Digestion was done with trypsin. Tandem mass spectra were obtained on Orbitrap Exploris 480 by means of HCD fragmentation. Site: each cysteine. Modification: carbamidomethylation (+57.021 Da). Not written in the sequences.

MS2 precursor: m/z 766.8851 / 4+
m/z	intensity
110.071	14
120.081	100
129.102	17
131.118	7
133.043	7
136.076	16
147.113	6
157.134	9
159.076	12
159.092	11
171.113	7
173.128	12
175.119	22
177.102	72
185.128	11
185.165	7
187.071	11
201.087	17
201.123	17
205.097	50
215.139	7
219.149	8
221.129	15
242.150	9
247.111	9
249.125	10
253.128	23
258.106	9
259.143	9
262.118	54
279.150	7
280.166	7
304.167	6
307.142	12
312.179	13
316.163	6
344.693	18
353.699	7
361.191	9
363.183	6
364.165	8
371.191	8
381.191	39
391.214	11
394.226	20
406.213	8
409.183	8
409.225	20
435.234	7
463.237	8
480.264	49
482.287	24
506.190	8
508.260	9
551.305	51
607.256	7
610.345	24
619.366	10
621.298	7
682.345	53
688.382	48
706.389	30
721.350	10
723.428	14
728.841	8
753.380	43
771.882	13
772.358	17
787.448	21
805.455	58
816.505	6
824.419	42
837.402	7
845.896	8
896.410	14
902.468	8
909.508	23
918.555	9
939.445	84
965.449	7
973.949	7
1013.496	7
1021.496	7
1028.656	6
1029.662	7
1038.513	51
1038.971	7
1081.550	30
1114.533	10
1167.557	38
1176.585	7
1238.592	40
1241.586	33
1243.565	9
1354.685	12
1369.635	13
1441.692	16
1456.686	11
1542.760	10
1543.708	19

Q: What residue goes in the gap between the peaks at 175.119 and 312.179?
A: The observed gap, 137.060, agrees with the residue mass of histidine (H), 137.059.

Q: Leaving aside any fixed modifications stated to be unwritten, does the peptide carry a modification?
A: Nope.

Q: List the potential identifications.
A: HGLTPLSVIAEDGTMTSLCGDWLQGLHR 90%

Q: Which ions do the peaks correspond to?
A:
110.071: immonium H
133.043: immonium C(cam)
159.092: immonium W
175.119: y1
312.179: y2
344.693: b7-H2O^2+
353.699: b7^2+
361.191: y9^3+
391.214: b4-H2O
394.226: b8-H2O^2+
409.225: b4
482.287: y4
610.345: y5
619.366: b6
621.298: y10^2+
688.382: b7-H2O
706.389: b7
721.350: y12^2+
723.428: y6
771.882: y13^2+
787.448: b8-H2O
805.455: b8
837.402: y14^2+
909.508: y7
918.555: b9
965.449: y17-NH3^2+
973.949: y17^2+
1081.550: y9
1241.586: y10
1354.685: y11
1441.692: y12
1542.760: y13

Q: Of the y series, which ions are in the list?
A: y1, y2, y4, y5, y6, y7, y9, y10, y11, y12, y13, y14 and y17.